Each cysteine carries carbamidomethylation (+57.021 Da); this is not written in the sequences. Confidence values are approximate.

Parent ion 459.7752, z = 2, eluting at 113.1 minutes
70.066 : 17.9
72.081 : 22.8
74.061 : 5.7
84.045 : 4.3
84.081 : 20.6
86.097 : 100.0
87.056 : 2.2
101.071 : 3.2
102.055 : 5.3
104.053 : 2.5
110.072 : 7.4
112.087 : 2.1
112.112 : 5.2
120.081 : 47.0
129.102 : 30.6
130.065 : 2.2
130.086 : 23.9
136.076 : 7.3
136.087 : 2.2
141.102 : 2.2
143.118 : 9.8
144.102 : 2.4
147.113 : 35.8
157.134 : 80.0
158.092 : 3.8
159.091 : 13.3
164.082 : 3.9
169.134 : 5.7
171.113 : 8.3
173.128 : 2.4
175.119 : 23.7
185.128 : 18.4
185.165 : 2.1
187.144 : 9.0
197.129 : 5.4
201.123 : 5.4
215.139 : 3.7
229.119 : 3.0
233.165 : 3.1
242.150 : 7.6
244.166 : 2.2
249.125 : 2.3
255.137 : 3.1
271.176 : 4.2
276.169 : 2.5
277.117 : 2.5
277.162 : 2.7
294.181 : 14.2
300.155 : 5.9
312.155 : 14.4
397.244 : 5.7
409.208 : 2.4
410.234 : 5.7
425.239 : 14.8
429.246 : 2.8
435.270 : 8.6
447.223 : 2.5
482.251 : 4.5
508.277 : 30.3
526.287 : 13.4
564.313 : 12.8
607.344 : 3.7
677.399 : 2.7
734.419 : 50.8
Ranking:
- AIGIEFIR - 98%
Mods: none; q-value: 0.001; Protein: Glucose-methanol-choline oxidoreductase N-terminal domain-containing protein (chdh-1, Q18429); Taxon: Caenorhabditis elegans; Observed mass: 917.536 Da; Order taken from the database: A1-I2, F6-I7
Interpreted peaks: {"imm E-H2O": 84.045, "imm L/I": 86.097, "imm E": 102.055, "imm R-NH3": 112.087, "imm F": 120.081, "int. IG-CO": 143.118, "a2": 157.134, "y1-NH3": 158.092, "int. IG": 171.113, "y1": 175.119, "b2": 185.128, "b3": 242.150, "int. EF-CO": 249.125, "y2-NH3": 271.176, "int. EF": 277.117, "int. GIE": 300.155, "y3": 435.270, "int. GIEF": 447.223, "y4": 564.313, "y5": 677.399, "y6": 734.419}

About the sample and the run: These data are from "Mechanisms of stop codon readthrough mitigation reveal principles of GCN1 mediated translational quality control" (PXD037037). The study covers Caenorhabditis elegans and Homo sapiens. Proteolytic enzyme: trypsin. The instrument was Q Exactive HF, and the fragmentation method was HCD.